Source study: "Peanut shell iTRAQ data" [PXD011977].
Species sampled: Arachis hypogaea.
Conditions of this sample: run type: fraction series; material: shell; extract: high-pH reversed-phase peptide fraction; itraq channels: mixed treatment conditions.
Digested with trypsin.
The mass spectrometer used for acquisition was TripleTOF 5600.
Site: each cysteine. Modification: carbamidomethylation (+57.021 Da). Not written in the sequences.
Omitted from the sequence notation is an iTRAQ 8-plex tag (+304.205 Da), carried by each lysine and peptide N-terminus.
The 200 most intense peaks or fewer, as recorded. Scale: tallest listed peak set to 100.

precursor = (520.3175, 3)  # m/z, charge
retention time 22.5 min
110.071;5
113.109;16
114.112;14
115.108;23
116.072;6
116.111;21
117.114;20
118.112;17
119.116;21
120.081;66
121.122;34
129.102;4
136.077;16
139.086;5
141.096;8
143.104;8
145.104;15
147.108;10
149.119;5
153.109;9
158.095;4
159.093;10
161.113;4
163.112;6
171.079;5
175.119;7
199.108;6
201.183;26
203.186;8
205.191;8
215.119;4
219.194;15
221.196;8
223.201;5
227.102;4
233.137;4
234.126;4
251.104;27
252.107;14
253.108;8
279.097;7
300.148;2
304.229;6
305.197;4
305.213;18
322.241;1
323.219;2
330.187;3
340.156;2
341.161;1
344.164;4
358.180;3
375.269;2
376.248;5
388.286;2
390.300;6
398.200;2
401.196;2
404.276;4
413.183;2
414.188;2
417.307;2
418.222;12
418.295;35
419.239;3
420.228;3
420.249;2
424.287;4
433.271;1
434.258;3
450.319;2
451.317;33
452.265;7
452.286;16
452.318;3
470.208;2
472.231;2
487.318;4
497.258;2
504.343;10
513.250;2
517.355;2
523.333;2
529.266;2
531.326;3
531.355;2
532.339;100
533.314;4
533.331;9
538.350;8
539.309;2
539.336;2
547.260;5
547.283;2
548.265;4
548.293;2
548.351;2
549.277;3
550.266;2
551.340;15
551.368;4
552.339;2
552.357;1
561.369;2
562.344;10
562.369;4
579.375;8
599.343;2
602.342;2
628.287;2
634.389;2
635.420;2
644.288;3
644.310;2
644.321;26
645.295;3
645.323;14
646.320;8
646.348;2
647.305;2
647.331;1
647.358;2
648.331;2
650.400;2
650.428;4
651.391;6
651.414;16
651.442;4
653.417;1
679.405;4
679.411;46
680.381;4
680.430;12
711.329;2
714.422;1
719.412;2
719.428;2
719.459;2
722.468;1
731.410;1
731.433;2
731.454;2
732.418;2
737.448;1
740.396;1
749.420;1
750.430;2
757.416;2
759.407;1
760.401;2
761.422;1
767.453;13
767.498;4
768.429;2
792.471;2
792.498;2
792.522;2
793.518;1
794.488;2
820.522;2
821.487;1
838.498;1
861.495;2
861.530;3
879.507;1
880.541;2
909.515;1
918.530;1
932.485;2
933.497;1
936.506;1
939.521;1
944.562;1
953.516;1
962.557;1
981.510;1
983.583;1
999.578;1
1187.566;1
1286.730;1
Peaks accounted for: 113.109 = reporter, 114.112 = reporter, 115.108 = reporter, 116.111 = reporter, 117.114 = reporter, 118.112 = reporter, 119.116 = reporter, 121.122 = reporter, 305.213 = intact tag, 390.300 = a(1), 418.295 = b(1), 451.317 = y(1), 452.318 = y(1) 13C, 504.343 = a(2), 532.339 = b(2), 561.369 = y(2)-18, 562.344 = y(2)-17, 579.375 = y(2), 651.414 = a(3), 679.405 = b(3), 680.430 = y(3), 750.430 = y(4)-17, 767.453 = y(4), 792.498 = b(4), 880.541 = y(5), 962.557 = b(6)-18
What it could be: {"INFLSTQK": "confident"}
Mods: only the fixed ones
Elemental formula: C57[13C]14H119N17[15N]2O19
Theoretical neutral mass: 1557.9340 Da
Error: -2.1 ppm
Cleavages seen: 7 of 7
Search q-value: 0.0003
Neutral mass: 1557.931 Da
Order not shown by the fragments: none